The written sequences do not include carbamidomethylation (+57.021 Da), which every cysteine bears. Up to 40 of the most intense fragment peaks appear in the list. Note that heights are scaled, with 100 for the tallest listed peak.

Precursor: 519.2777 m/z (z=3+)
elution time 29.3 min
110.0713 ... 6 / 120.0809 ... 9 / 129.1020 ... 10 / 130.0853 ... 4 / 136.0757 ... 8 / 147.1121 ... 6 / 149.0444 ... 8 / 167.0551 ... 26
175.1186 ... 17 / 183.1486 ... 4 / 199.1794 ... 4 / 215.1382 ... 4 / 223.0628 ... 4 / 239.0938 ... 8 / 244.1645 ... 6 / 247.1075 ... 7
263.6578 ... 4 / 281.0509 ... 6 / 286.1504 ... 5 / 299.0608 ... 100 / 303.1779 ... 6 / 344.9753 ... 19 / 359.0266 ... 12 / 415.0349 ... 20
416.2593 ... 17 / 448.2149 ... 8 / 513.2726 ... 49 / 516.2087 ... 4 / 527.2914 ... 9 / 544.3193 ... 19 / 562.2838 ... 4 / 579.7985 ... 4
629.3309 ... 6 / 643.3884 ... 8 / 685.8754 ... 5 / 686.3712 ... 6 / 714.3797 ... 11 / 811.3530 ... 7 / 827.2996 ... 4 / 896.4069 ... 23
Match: QGLVRDEDVQLQR, 99%
Theoretical neutral mass: 1554.8114 Da; Precursor mass error: -0.1 ppm; Cleavages seen: 9 of 12; Protein match: Uncharacterized protein (TGGT1_219170, S7V1L8); Location: 279-291; Order not shown by the fragments: R5-D8
Annotation: y1 = 175.1186, y2-NH3 = 286.1504, y2 = 303.1779, y3 = 416.2593, b8-H2O++ = 448.2149, p-H2O+++ = 513.2726, internal RDED = 516.2087, y4-NH3 = 527.2914, y4 = 544.3193, y9++ = 579.7985, y10++ = 629.3309, y5 = 643.3884, y11++ = 685.8754, y11++ M+1 = 686.3712, y12++ = 714.3797, b8-NH3 = 896.4069

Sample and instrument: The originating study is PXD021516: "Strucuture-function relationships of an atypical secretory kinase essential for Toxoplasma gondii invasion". The sample was taken from Toxoplasma gondii GT1. Peptides were produced with trypsin as the protease. Acquired on Q Exactive Plus.